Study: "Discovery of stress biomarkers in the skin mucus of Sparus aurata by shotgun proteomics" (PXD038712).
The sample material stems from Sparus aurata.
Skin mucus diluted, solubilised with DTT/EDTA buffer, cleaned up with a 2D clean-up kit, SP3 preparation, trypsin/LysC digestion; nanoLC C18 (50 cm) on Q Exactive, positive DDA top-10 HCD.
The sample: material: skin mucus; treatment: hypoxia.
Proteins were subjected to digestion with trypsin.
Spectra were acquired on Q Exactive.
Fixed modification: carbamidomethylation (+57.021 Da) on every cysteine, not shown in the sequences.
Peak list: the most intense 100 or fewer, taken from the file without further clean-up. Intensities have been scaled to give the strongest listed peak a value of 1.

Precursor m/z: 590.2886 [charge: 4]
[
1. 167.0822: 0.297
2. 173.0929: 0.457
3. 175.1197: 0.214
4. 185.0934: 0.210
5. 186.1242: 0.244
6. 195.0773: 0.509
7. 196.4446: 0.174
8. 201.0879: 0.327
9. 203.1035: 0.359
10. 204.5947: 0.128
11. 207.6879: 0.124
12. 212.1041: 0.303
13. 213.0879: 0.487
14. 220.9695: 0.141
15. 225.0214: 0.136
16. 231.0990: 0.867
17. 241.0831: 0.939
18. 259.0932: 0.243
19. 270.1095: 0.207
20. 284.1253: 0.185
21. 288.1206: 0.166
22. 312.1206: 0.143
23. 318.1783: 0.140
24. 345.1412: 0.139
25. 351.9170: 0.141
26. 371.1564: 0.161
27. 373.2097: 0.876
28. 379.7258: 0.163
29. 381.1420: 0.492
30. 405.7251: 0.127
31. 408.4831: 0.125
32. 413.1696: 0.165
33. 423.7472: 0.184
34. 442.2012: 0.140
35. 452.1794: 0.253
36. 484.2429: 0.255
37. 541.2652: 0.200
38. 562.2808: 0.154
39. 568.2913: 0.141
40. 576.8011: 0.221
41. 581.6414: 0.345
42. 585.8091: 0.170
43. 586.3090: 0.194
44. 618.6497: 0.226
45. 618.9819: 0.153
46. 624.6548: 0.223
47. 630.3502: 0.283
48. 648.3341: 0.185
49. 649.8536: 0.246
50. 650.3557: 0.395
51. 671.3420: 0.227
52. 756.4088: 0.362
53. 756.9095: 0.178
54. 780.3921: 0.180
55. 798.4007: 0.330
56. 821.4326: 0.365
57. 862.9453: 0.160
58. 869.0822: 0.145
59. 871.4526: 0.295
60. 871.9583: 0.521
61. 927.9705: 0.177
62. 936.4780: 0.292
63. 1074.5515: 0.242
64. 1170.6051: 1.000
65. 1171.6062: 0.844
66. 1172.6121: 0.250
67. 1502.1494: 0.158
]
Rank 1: EEASAETENVKPAEDKKEPEK (confidence 90%)
Mods: none
Share of listed intensity explained: 48%
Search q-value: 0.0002
Protein: 2',3'-cyclic-nucleotide 3'-phosphodiesterase (cnp, A0A671XM69)
Order not shown by the fragments: A3-E6, T7-E8, N9-V10, P12-D15, K17-E18, P19-K21
Identified fragments:
y10 1170.6051
b2-H2O 241.0831
y3 373.2097
a2 231.0990
y10 M+1 1171.6062
y15^2 M+1 871.9583
y13^2 756.4088
y15^2 871.4526
y5 630.3502
y4-H2O 484.2429
y10 M+2 1172.6121
y11^2 649.8536
b2 259.0932
y10-H2O^2 576.8011
int(EAS-H2O) 270.1095
int(PAEDK) 541.2652
y10^2 M+1 586.3090
y13^2 M+1 756.9095
y10^2 585.8091
int(EAS) 288.1206
int(PAED) 413.1696
y6^2 379.7258
y15-NH3^2 862.9453
b3-H2O 312.1206
int(TEN) 345.1412